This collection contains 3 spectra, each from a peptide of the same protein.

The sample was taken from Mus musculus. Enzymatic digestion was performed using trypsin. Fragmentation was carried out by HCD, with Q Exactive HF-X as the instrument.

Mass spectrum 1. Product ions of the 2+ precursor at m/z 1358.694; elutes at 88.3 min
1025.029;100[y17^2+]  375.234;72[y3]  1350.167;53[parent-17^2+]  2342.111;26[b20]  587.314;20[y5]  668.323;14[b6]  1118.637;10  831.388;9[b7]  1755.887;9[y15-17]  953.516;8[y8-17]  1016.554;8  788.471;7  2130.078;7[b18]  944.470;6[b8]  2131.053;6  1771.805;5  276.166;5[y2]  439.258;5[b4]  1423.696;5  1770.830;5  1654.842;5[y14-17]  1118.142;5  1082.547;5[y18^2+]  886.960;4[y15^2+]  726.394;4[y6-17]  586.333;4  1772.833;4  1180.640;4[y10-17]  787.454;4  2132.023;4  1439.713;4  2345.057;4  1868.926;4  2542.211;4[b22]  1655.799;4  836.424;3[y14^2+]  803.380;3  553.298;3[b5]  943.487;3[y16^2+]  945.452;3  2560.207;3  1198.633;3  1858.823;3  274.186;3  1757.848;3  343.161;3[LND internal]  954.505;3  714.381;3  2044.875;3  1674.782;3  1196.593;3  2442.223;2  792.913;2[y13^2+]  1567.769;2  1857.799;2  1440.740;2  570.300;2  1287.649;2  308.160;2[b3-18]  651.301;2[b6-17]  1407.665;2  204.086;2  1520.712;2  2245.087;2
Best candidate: (pyro)-QTILNDYITSQQMQVNLRPDVTR (0.99)

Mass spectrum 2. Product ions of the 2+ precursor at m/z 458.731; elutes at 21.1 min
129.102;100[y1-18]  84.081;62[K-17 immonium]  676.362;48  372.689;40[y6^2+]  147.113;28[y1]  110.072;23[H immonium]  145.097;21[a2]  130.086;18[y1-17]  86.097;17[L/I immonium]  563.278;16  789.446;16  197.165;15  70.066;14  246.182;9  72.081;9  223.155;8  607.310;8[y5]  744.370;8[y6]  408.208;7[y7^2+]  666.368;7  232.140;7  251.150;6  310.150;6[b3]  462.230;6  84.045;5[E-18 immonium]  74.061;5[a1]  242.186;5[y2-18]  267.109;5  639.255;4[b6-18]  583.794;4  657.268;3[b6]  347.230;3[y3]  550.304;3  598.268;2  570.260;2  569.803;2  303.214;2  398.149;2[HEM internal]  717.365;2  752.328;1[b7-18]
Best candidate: TAHEMSLK (0.99)

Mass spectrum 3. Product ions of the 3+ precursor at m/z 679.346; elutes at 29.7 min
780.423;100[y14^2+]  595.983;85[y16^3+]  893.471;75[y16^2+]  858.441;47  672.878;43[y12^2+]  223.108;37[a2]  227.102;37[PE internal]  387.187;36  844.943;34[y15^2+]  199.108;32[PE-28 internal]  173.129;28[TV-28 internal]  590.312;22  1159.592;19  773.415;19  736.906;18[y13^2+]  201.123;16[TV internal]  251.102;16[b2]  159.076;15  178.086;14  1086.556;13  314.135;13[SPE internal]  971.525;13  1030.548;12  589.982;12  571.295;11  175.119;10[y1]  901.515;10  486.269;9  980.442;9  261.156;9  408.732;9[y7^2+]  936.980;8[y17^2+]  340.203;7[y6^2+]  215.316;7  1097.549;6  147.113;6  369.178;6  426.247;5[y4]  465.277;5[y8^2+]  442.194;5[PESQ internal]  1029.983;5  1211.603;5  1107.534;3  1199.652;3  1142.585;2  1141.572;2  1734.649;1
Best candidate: YSPESQSQTVLHPRPGPR (0.99)

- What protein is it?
  Nuclear receptor corepressor 1 (Ncor1, Q60974).